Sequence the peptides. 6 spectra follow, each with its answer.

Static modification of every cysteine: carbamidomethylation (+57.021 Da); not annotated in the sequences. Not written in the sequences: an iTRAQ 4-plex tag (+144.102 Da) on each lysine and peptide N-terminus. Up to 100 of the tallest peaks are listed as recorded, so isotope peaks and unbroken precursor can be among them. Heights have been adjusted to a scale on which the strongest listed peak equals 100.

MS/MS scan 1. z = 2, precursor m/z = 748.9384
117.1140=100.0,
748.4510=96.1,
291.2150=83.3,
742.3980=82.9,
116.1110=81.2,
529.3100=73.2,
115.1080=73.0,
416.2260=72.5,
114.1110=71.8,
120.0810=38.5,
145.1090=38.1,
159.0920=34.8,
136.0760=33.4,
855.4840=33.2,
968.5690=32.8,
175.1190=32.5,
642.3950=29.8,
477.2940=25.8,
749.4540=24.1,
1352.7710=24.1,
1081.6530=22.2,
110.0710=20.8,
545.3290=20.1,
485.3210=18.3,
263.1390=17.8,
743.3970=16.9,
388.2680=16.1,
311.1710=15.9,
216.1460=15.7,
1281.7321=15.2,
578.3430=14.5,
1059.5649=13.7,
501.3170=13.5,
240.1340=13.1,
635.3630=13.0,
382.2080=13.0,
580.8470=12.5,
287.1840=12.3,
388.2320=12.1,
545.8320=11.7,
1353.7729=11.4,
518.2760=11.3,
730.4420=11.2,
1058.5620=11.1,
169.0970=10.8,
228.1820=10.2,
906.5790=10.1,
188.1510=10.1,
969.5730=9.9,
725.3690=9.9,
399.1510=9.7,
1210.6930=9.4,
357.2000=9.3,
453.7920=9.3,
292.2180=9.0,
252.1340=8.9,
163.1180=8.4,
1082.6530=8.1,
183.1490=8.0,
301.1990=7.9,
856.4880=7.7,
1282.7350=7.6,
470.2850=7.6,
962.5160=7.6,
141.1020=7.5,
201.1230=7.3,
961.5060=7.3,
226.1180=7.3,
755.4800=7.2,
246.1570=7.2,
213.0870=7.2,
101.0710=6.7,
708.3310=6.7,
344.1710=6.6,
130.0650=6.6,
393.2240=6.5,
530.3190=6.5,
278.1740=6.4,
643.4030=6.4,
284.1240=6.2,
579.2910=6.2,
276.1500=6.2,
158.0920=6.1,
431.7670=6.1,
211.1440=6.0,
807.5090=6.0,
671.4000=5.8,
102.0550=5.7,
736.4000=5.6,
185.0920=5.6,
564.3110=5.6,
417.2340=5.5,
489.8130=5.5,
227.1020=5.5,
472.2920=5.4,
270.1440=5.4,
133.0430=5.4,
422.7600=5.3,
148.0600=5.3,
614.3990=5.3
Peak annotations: y1 +R = 175.1190, y7 = 742.3980, y8 +L = 855.4840, y9 +L = 968.5690, y10 +L = 1081.6530, y11 +E = 1210.6930, y12 +A = 1281.7321, b1 +A = 216.1460, b2 +A = 287.1840, b3 +E = 416.2260, b4 +L = 529.3100, b5 +L = 642.3950, b6 +L = 755.4800, y1-17 = 158.0920, y2-17 = 344.1710, y7-17 = 725.3690, a1 = 188.1510, a3 = 388.2320, a4 = 501.3170, a5 = 614.3990, int. PAA = 240.1340, int. PAAA = 311.1710, int. PAAAA = 382.2080, E immonium = 102.0550, W immonium = 159.0920, intact tag = 145.1090, reporter ion = 114.1110, reporter ion = 115.1080, reporter ion = 116.1110, reporter ion = 117.1140, b5 13C = 643.4030, y7 13C = 743.3970, y8 13C = 856.4880, y9 13C = 969.5730, y10 13C = 1082.6530, y12 13C = 1282.7350
Rank 1: AAELLLPAAAAWR
Posterior probability: 99%

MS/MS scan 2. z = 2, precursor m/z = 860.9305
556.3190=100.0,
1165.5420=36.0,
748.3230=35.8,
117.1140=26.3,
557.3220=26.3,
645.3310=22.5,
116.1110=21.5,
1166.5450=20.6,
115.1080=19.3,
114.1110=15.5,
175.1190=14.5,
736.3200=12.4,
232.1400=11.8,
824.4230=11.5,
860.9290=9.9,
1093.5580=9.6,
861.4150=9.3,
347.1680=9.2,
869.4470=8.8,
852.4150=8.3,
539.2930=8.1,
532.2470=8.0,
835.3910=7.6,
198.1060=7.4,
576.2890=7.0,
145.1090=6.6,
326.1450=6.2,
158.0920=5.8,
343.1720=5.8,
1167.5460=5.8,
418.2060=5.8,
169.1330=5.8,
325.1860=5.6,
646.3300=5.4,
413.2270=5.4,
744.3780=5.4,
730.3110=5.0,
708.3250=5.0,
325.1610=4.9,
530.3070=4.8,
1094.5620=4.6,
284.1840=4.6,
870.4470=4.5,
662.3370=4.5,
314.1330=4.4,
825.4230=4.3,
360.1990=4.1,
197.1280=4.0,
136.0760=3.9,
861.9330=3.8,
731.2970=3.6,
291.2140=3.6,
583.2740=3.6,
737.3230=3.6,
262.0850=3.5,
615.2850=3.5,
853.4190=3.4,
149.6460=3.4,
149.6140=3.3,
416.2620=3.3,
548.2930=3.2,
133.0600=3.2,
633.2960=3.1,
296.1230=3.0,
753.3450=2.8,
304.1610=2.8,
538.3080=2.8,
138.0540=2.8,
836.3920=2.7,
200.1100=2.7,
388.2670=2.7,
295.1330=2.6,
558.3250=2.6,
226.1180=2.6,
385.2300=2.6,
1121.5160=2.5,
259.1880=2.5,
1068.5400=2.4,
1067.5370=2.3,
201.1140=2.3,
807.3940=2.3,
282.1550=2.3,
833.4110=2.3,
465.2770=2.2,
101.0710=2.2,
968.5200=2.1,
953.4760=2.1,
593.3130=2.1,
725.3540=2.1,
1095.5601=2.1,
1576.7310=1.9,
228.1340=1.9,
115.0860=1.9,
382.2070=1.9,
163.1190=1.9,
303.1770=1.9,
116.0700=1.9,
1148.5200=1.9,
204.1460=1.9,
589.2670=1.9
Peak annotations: y1 +R = 175.1190, y2 +G = 232.1400, y3 +Q = 360.1990, y5 +PV = 556.3190, y8 +PTD = 869.4470, y9 +V = 968.5200, b3 +REY = 593.3130, b4 +C = 753.3450, b5 +V = 852.4150, b8 +PTD = 1165.5420, b8(2+) = 583.2740, y1-17 = 158.0920, y3-17 = 343.1720, y5-17 = 539.2930, b2-17 = 413.2270, b3-17 = 576.2890, b4-17 = 736.3200, b5-17 = 835.3910, b8-17 = 1148.5200, a4 = 725.3540, a5 = 824.4230, prec(2+) = 860.9290, int. VP-28 = 169.1330, int. VP = 197.1280, int. VQ = 228.1340, int. PTD-18 = 296.1230, int. PTD = 314.1330, int. PVQ = 325.1860, int. PVQG = 382.2070, Q immonium = 101.0710, Y immonium = 136.0760, intact tag = 145.1090, reporter ion = 114.1110, reporter ion = 115.1080, reporter ion = 116.1110, reporter ion = 117.1140, y5 13C = 557.3220, y5 13C2 = 558.3250, b4-17 13C = 737.3230, a5 13C = 825.4230, b5-17 13C = 836.3920, b5 13C = 853.4190, y8 13C = 870.4470, b8 13C = 1166.5450, b8 13C2 = 1167.5460
Rank 1: REYCVPTDPVQGR
Posterior probability: 99%

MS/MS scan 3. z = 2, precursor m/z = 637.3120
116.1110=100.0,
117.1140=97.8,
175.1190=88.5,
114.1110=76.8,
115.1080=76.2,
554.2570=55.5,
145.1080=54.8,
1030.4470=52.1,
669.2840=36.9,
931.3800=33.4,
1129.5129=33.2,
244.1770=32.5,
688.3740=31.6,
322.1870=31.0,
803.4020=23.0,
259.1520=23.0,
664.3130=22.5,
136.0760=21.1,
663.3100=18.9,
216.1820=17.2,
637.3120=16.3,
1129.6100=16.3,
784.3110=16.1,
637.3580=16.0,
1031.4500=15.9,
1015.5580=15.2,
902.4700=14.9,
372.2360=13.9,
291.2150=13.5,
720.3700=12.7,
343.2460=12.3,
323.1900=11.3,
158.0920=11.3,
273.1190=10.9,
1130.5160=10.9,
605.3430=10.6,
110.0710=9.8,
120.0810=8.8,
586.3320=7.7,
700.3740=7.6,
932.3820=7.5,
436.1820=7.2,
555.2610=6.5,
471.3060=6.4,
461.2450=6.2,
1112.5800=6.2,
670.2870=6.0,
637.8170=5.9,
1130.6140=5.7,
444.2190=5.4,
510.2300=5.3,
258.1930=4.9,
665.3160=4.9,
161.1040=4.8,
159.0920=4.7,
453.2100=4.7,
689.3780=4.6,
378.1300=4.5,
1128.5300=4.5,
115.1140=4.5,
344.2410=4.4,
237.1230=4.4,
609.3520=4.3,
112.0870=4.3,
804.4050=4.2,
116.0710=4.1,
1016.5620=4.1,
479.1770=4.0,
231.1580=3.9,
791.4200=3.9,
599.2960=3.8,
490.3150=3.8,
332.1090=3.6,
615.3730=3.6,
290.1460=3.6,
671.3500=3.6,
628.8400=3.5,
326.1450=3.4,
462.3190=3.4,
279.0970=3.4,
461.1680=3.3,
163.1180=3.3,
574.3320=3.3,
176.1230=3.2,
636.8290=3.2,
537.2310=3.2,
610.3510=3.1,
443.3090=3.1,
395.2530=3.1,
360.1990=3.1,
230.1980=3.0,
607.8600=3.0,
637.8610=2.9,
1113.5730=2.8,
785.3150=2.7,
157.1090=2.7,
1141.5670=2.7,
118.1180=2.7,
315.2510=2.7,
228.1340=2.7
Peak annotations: y1 +R = 175.1190, y2 +D = 290.1460, y3 +Y = 453.2100, y4 +T = 554.2570, y5 +D = 669.2840, y6 +D = 784.3110, y7 +F = 931.3800, y8 +V = 1030.4470, b1 +V = 244.1770, b2 +V = 343.2460, b3 +F = 490.3150, b4 +D = 605.3430, b5 +D = 720.3700, y1-18 = 157.1090, y1-17 = 158.0920, y2-17 = 273.1190, y3-17 = 436.1820, y4-17 = 537.2310, b6-18 = 803.4020, a1 = 216.1820, a2 = 315.2510, a3 = 462.3190, prec(2+) = 637.3120, int. YD = 279.0970, int. DDT = 332.1090, int. FDD = 378.1300, int. FDDT = 479.1770, R-17 immonium = 112.0870, F immonium = 120.0810, Y immonium = 136.0760, intact tag = 145.1080, reporter ion = 114.1110, reporter ion = 115.1080, reporter ion = 115.1140, reporter ion = 116.1110, reporter ion = 117.1140, reporter ion 13C = 118.1180, y1 13C = 176.1230, y4 13C = 555.2610, prec(2+) 13C = 637.8170, y5 13C = 670.2870, y6 13C = 785.3150, b6-18 13C = 804.4050, y7 13C = 932.3820, y8 13C = 1031.4500
Rank 1: VVFDDTYDR
Posterior probability: 99%

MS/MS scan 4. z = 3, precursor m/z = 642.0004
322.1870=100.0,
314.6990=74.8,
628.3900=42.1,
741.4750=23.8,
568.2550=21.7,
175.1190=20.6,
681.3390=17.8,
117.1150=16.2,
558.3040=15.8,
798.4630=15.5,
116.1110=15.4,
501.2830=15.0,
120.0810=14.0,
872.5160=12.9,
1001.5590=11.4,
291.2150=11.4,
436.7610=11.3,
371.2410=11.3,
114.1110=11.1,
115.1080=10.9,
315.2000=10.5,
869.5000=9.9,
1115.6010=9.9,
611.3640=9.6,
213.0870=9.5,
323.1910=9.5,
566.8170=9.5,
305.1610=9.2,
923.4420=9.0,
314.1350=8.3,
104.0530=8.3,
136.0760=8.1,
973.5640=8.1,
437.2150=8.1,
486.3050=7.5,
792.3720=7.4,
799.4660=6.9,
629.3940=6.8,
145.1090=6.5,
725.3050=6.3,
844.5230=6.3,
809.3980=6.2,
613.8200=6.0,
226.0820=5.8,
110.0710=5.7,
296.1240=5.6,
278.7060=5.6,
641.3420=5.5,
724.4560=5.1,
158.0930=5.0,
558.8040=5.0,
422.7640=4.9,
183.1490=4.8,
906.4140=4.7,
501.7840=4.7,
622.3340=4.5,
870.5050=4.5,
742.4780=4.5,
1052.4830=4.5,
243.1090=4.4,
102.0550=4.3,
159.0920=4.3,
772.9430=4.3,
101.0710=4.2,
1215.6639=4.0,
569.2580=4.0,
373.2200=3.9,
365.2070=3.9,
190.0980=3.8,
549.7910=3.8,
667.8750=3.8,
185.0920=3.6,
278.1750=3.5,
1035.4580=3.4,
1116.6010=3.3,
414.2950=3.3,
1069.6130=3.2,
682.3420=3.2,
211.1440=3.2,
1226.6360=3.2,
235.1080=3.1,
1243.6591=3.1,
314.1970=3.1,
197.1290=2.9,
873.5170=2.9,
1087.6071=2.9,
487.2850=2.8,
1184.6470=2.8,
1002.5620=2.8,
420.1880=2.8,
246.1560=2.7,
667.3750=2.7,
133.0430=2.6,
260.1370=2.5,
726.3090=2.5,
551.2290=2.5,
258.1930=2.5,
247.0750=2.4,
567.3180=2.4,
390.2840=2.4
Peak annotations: y1 +R = 175.1190, y2 +F = 322.1870, y3 +D = 437.2150, y4 +M = 568.2550, y5 +I = 681.3390, y6 +Q = 809.3980, y7 +N = 923.4420, y8 +E = 1052.4830, b1 +I = 258.1930, b2 +R = 414.2950, b4 +VD = 628.3900, b4(2+) = 314.6990, b5 +I = 741.4750, b5(2+) = 371.2410, b6 +M = 872.5160, b6(2+) = 436.7610, b7 +E = 1001.5590, b7(2+) = 501.2830, b8 +N = 1115.6010, b8(2+) = 558.3040, b9 +Q = 1243.6591, b9(2+) = 622.3340, y1-17 = 158.0930, y2-17 = 305.1610, y3-17 = 420.1880, y4-17 = 551.2290, y6-17 = 792.3720, y7-17 = 906.4140, y8-17 = 1035.4580, b4-17 = 611.3640, b8-17(2+) = 549.7910, b9-17 = 1226.6360, b9-17(2+) = 613.8200, a6 = 844.5230, a7 = 973.5640, a8 = 1087.6071, a9 = 1215.6639, int. NQ = 243.1090, int. MD = 247.0750, Q immonium = 101.0710, E immonium = 102.0550, M immonium = 104.0530, F immonium = 120.0810, intact tag = 145.1090, reporter ion = 114.1110, reporter ion = 115.1080, reporter ion = 116.1110, reporter ion = 117.1150, b4(2+) 13C = 315.2000, y2 13C = 323.1910, b7(2+) 13C = 501.7840, b8(2+) 13C = 558.8040, y4 13C = 569.2580, b4 13C = 629.3940, y5 13C = 682.3420, b5 13C = 742.4780, b6 13C = 873.5170, b7 13C = 1002.5620, b8 13C = 1116.6010
Rank 1: IRVDIMENQIMDFR
Posterior probability: 99%

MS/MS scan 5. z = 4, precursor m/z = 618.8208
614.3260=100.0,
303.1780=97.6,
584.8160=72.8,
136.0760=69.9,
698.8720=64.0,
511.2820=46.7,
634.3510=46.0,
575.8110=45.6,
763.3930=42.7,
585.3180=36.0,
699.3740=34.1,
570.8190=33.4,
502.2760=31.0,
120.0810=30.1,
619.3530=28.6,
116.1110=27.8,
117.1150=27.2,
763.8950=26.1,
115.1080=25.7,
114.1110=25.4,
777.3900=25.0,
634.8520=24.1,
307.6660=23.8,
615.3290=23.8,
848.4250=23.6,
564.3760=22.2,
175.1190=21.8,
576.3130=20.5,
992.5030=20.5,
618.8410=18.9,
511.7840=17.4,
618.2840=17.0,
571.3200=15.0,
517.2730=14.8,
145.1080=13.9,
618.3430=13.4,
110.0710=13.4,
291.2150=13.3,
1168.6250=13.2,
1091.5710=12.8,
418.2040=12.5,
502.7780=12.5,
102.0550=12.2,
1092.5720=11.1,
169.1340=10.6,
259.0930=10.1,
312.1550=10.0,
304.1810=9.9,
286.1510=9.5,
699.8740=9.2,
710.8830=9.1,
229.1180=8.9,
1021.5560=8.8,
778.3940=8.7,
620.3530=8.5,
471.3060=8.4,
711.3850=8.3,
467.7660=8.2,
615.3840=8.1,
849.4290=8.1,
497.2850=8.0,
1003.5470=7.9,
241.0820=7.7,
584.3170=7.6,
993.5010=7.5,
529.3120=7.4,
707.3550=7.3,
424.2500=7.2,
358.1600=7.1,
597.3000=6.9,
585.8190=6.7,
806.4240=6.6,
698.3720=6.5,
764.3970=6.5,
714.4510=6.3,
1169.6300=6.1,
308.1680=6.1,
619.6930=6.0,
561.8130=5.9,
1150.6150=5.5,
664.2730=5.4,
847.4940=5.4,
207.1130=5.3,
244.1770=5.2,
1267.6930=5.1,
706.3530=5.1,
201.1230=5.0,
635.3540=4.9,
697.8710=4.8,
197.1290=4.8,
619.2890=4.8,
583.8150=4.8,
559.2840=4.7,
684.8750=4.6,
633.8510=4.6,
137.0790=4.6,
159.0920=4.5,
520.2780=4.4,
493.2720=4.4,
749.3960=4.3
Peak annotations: y1 +R = 175.1190, y2 +Q = 303.1780, y3 +D = 418.2040, y4 +V = 517.2730, y5 +P = 614.3260, y5(2+) = 307.6660, y6 +Y = 777.3900, y7 +A = 848.4250, b2 +FK = 564.3760, b5 +PGE = 847.4940, b5(2+) = 424.2500, b6(2+) +S = 467.7660, b7 +S = 1021.5560, b7(2+) = 511.2820, b8 +F = 1168.6250, b8(2+) = 584.8160, b9 +V = 1267.6930, b9(2+) = 634.3510, b10(2+) +E = 698.8720, b11(2+) +E = 763.3930, y2-17 = 286.1510, y5-17 = 597.3000, b7-18 = 1003.5470, b7-18(2+) = 502.2760, b8-18 = 1150.6150, b8-18(2+) = 575.8110, int. PV-28 = 169.1340, int. PV = 197.1290, int. VE-28 = 201.1230, int. VE = 229.1180, int. EE-18 = 241.0820, int. EE = 259.0930, int. PVD = 312.1550, int. VEE = 358.1600, E immonium = 102.0550, F immonium = 120.0810, Y immonium = 136.0760, intact tag = 145.1080, reporter ion = 114.1110, reporter ion = 115.1080, reporter ion = 116.1110, reporter ion = 117.1150, Y immonium 13C = 137.0790, y2 13C = 304.1810, y5(2+) 13C = 308.1680, b7-18(2+) 13C = 502.7780, b7(2+) 13C = 511.7840, b8-18(2+) 13C = 576.3130, b8(2+) 13C = 585.3180, b8(2+) 13C2 = 585.8190, y5 13C = 615.3290, b9(2+) 13C = 634.8520, b9(2+) 13C2 = 635.3540, b10(2+) 13C = 699.3740, b10(2+) 13C2 = 699.8740, b11(2+) 13C = 763.8950, b11(2+) 13C2 = 764.3970, y6 13C = 778.3940, y7 13C = 849.4290, b8 13C = 1169.6300
Rank 1: FKPGESSFVEEVAYPVDQR
Posterior probability: 99%

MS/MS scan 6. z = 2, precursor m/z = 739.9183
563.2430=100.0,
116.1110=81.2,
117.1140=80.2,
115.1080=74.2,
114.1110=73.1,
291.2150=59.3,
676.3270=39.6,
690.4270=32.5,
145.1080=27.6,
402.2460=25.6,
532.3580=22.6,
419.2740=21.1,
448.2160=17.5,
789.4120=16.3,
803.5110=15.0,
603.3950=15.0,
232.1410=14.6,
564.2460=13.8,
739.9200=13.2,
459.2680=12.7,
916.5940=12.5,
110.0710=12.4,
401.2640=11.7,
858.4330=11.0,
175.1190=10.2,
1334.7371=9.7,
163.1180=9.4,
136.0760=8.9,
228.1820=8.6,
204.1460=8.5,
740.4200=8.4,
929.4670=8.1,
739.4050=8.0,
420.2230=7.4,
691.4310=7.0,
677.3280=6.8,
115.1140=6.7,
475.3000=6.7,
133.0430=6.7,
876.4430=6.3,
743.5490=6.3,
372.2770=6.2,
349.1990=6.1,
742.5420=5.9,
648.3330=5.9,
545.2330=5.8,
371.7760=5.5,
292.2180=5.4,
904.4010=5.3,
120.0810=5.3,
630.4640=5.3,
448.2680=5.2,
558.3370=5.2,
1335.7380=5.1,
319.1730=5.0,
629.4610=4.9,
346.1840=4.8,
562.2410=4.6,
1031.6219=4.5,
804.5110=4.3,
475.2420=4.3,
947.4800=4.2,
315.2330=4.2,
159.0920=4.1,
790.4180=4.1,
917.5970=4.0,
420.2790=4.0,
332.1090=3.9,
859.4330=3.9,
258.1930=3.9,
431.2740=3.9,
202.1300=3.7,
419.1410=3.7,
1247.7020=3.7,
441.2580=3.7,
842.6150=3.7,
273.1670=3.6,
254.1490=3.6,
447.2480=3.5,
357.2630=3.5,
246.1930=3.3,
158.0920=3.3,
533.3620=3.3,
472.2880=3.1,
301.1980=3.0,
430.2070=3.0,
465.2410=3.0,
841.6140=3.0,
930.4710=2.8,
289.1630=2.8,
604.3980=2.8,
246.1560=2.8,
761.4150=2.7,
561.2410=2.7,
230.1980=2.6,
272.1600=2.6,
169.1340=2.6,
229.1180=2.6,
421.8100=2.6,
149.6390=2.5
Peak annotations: y1 +K = 291.2150, y2 +Q = 419.2740, y3 +L = 532.3580, y4 +A = 603.3950, y5 +S = 690.4270, y6 +L = 803.5110, y7 +L = 916.5940, y8 +D = 1031.6219, y10 +SE = 1247.7020, b1 +S = 232.1410, b2 +S = 319.1730, b3 +E = 448.2160, b4 +D = 563.2430, b5 +L = 676.3270, b6 +L = 789.4120, b7 +S = 876.4430, b8 +A = 947.4800, y2-18 = 401.2640, y2-17 = 402.2460, b3-18 = 430.2070, b4-18 = 545.2330, b7-18 = 858.4330, b8-18 = 929.4670, a1 = 204.1460, a3 = 420.2230, a5 = 648.3330, a6 = 761.4150, prec(2+) = 739.9200, int. DL = 229.1180, int. LSA-18 = 254.1490, int. LSA = 272.1600, int. SED = 332.1090, intact tag = 145.1080, reporter ion = 114.1110, reporter ion = 115.1080, reporter ion = 115.1140, reporter ion = 116.1110, reporter ion = 117.1140, y1 13C = 292.2180, y2 13C = 420.2790, y3 13C = 533.3620, b4 13C = 564.2460, y4 13C = 604.3980, b5 13C = 677.3280, y5 13C = 691.4310, prec(2+) 13C = 740.4200, b6 13C = 790.4180, y6 13C = 804.5110, b7-18 13C = 859.4330, y7 13C = 917.5970, b8-18 13C = 930.4710
Rank 1: SSEDLLSALQK
Posterior probability: 99%

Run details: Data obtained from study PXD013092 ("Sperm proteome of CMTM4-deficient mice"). Species: Mus musculus. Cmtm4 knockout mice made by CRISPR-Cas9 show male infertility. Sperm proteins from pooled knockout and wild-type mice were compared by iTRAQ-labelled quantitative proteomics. Conditions of this sample: material: sperm; itraq mix: Cmtm4 knockout and wild type. Digestion was done with trypsin. Recorded on Q Exactive.